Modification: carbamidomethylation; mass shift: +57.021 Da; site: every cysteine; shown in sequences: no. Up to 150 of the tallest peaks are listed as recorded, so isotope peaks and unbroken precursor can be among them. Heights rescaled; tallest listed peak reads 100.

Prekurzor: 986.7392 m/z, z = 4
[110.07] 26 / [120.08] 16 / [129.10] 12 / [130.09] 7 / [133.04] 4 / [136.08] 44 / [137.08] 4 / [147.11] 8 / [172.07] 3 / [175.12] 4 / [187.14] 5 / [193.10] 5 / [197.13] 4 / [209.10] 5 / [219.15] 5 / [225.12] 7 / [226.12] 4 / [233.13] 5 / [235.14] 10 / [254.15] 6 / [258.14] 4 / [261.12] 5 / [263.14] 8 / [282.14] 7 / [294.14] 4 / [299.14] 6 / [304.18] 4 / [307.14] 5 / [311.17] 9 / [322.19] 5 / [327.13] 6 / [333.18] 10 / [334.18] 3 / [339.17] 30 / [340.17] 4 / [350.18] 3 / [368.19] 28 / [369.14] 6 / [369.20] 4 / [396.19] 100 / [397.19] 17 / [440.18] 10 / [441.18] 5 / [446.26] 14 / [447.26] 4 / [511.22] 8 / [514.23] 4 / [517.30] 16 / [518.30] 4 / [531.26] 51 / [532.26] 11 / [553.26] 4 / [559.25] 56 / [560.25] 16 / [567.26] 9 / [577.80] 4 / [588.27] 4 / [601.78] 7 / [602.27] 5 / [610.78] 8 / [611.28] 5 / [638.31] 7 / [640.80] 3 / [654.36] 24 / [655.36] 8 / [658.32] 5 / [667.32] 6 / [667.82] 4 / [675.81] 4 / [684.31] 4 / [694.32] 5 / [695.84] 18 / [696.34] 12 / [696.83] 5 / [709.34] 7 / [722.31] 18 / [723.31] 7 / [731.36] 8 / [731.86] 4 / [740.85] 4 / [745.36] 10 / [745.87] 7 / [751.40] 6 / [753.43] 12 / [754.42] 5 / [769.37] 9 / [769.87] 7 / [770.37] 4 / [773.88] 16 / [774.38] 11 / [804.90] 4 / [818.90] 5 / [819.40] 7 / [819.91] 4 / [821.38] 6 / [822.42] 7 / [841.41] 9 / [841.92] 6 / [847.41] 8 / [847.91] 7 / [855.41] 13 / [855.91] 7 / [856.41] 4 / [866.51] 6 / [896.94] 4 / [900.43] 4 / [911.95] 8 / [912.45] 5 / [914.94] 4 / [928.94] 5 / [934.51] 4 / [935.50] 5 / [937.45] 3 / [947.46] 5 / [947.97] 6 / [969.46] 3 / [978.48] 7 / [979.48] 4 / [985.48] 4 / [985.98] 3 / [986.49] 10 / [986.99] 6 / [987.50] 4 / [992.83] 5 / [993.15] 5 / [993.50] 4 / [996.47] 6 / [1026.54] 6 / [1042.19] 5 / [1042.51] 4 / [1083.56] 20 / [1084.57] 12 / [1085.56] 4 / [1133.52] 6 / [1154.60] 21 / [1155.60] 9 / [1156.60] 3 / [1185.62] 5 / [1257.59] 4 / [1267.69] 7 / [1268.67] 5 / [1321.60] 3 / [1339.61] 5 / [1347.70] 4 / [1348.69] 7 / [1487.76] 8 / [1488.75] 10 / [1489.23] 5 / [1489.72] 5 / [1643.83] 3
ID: (-17.03)-QLGGGYYVFPGASHNRFEHSLGVGYLAGCLVHALGEK (prob. 99%)
Molecular formula: C180H263N49O50S; Precursor error: +0.3 ppm; Intensity explained: 59%; Bonds covered: 21 of 36
Peak labels:
396.19 → b5+
559.25 → b6+
531.26 → a6+
136.08 → Imm-Y
339.17 → b4+
368.19 → a5+
110.07 → Imm-H
654.36 → y6+
1154.60 → y11+
1083.56 → y10+
722.31 → b7+
397.19 → b5+ isotope
517.30 → y5+
120.08 → Imm-F
560.25 → b6+ isotope
446.26 → y4+
1084.57 → y10+ isotope
753.43 → y7+
129.10 → y1-H2O+
532.26 → a6+ isotope
1488.75 → y28++
235.14 → int YV-CO
333.18 → y3+
311.17 → a4+
1155.60 → y11+ isotope
1487.76 → y14+
655.36 → y6+ isotope
147.11 → y1+
263.14 → int YV
225.12 → b2+
130.09 → y1-NH3+
282.14 → b3+
1267.69 → y12+
254.15 → a3+
327.13 → int YY
821.38 → b8+
866.51 → y8+
1026.54 → y9+
299.14 → int YY-CO
209.10 → int HA
992.83 → y28+++
441.18 → int GGYY
694.32 → a7+
322.19 → int HAL
304.18 → int RF
258.14 → y2-H2O+
340.17 → b4+ isotope
226.12 → int PGA
369.20 → a5+ isotope
577.80 → y11++
518.30 → y5+ isotope
1257.59 → b24++
447.26 → y4+ isotope
133.04 → Imm-C(cam)
197.13 → a2+
137.08 → Imm-Y isotope
1156.60 → y11+ 2nd isotope
334.18 → int GYL
172.07 → int GGG

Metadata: The sample was prepared from Homo sapiens. The sample: material: peripheral blood mononuclear cells; treatment: inflammatory stimulation; extract: cytoplasmic protein fraction; method: Q Exactive, shotgun LC-MS/MS. The sample was digested using trypsin. Method used for fragmentation: HCD.